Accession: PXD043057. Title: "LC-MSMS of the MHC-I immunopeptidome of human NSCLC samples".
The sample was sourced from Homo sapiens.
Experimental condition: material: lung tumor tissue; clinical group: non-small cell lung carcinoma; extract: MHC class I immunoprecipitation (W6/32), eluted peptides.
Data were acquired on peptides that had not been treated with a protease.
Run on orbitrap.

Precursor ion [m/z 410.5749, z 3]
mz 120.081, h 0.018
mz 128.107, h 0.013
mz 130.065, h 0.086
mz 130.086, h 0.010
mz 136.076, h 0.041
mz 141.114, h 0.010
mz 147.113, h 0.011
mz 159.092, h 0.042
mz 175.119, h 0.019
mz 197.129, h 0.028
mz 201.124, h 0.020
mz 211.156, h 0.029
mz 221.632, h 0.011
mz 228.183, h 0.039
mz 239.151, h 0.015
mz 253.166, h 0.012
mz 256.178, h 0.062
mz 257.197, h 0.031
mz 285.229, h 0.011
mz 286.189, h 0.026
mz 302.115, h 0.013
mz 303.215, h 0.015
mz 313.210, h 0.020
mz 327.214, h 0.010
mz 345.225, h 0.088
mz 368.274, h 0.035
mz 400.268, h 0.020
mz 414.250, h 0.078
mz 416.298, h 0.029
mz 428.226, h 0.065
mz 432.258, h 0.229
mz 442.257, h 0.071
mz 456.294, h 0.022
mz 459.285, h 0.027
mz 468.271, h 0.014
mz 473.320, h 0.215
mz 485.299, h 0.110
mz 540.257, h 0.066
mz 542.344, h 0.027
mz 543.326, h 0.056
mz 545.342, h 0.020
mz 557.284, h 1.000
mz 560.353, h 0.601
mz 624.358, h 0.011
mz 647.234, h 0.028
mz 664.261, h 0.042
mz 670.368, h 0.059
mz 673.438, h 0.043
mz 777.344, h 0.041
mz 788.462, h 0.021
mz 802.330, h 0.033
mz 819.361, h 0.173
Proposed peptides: {"RVWDISGLRK": "99%"}
Mods: none
Formula: C55H92N18O14
Monoisotopic mass: 1228.7040 Da
Precursor error: -0.9 ppm
Explained intensity: 68%
Bond coverage: 8 of 9
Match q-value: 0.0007
From protein: Coatomer subunit alpha (COPA, P53621)
Observed mass: 1228.703 Da
Order not shown by the fragments: R1-V2
Ions assigned: 147.113 [y(1)]; 303.215 [y(2)]; 416.298 [y(3)]; 473.320 [y(4)]; 560.353 [y(5)]; 673.438 [y(6)]; 788.462 [y(7)]; 256.178 [b(2)]; 442.257 [b(3)]; 221.632 [b(3)^2]; 557.284 [b(4)]; 670.368 [b(5)]; 130.086 [y(1)-NH3]; 286.189 [y(2)-NH3]; 456.294 [y(4)-NH3]; 542.344 [y(5)-H2O]; 543.326 [y(5)-NH3]; 239.151 [b(2)-NH3]; 120.081 [b(2)-NH3^2]; 540.257 [b(4)-NH3]; 228.183 [a(2)]; 201.124 [internal IS]; 302.115 [internal WD]; 327.214 [internal GLR]; 414.250 [internal SGLR]; 159.092 [imm W]